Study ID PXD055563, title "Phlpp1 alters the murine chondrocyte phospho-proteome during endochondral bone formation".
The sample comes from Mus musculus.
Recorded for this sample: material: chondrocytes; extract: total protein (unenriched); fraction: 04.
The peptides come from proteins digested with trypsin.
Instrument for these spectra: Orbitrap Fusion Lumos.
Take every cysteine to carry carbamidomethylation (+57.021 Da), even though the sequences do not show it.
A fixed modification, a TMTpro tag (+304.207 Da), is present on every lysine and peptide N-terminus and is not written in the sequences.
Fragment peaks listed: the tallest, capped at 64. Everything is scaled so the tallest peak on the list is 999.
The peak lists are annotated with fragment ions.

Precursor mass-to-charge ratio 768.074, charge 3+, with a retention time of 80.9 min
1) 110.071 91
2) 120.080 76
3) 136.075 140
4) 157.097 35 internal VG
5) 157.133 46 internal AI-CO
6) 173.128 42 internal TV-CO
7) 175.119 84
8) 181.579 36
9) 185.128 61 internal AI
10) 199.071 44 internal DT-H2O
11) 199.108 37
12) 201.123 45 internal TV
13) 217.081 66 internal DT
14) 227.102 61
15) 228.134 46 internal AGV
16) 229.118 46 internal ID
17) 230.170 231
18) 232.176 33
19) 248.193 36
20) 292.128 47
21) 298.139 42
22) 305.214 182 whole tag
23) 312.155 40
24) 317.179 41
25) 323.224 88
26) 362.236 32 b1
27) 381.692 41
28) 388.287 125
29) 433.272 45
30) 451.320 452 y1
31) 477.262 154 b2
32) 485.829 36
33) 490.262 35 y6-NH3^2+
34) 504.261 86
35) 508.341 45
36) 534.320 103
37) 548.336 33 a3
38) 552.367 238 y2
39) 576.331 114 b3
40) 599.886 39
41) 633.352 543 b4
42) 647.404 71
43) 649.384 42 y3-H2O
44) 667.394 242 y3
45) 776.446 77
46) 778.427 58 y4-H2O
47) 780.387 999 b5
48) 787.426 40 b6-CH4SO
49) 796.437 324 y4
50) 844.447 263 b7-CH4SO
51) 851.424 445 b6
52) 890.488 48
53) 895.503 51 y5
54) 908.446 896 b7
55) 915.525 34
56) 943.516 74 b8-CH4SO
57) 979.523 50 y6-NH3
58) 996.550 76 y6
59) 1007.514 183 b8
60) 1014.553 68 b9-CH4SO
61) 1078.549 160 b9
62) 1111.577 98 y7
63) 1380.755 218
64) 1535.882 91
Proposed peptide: GDVGM(+15.99)AGVAIDTVEDTK - near certain, 99%
Modified residues: oxidation on M5
Elemental formula: C85[13C]14H166N20[15N]4O35S
Monoisotopic mass: 2301.2019 Da
Share of listed intensity explained: 75%
Bond coverage: 16 of 16